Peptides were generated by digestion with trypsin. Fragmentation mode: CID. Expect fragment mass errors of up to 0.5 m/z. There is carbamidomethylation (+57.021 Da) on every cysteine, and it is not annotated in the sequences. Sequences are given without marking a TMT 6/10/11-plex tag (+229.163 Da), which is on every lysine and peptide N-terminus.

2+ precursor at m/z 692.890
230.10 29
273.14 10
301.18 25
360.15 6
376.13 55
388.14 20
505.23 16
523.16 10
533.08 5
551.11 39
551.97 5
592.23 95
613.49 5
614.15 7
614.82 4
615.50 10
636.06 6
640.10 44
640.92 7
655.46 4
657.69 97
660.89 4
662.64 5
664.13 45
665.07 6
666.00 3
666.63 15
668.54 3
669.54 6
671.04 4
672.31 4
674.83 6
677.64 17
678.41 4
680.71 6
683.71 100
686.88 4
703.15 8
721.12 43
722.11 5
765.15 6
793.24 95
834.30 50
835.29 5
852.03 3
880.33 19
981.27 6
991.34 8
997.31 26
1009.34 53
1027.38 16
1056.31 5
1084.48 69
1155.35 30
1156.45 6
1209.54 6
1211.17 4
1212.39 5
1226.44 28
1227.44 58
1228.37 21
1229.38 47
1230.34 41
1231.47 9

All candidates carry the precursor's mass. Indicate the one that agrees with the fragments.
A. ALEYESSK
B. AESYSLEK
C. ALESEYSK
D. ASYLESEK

D: ASYLESEK. For the b and y ions, the match counts are 5 for A, 7 for B, 4 for C and 14 for D.

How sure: 99%
Assignments: 273.14 -> a1, 301.18 -> b1, 360.15 -> a2, 376.13 -> y1, 388.14 -> b2, 505.23 -> y2, 523.16 -> a3, 533.08 -> b3-H2O, 551.11 -> b3, 551.97 -> b3 isotope, 592.23 -> y3, 664.13 -> b4, 665.07 -> b4 isotope, 683.71 -> precursor-H2O++, 703.15 -> y4-H2O, 721.12 -> y4, 722.11 -> y4 isotope, 793.24 -> b5, 834.30 -> y5, 835.29 -> y5 isotope, 880.33 -> b6, 991.34 -> b7-H2O, 997.31 -> y6, 1009.34 -> b7, 1084.48 -> y7